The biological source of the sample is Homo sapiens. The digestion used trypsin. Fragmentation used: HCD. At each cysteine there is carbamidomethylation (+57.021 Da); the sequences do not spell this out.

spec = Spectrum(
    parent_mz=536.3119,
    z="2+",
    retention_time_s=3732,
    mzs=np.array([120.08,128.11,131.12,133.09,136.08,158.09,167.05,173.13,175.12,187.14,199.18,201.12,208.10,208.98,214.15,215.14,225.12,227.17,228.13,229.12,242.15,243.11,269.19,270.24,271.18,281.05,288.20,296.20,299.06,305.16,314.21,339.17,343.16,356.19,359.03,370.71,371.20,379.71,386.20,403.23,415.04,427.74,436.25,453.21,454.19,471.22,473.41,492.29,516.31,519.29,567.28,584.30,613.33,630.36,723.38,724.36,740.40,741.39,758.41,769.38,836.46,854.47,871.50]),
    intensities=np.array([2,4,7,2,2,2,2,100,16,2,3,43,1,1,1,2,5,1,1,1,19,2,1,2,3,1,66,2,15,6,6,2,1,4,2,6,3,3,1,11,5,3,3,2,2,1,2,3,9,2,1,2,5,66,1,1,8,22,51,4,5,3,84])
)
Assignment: SILQNLDLR
Conf.: near certain, 99%
Error: +0.8 ppm
Matched intensity: 85%
Protein's organism: Homo sapiens
Observed mass: 1070.609 Da
Order taken from the database: S1-I2
Assigned peaks: 173.13 (a2), 871.50 (y7), 288.20 (y2), 630.36 (y5), 758.41 (y6), 201.12 (b2), 741.39 (y6-NH3), 242.15 (int(LQ)), 175.12 (y1), 403.23 (y3), 516.31 (y4), 740.40 (y6-H2O), 314.21 (b3), 370.71 (y6-H2O^2), 613.33 (y5-NH3), 356.19 (int(LQN)), 854.47 (y7-NH3), 379.71 (y6^2), 436.25 (y7^2), 427.74 (y7-NH3^2), 199.18 (int(IL-CO)), 271.18 (y2-NH3), 158.09 (y1-NH3), 243.11 (int(QN)), 296.20 (b3-H2O), 386.20 (y3-NH3), 343.16 (int(NLD)), 229.12 (int(LD)), 214.15 (int(LQ-CO)), 471.22 (int(QNLD)), 228.13 (int(NL)), 227.17 (int(IL))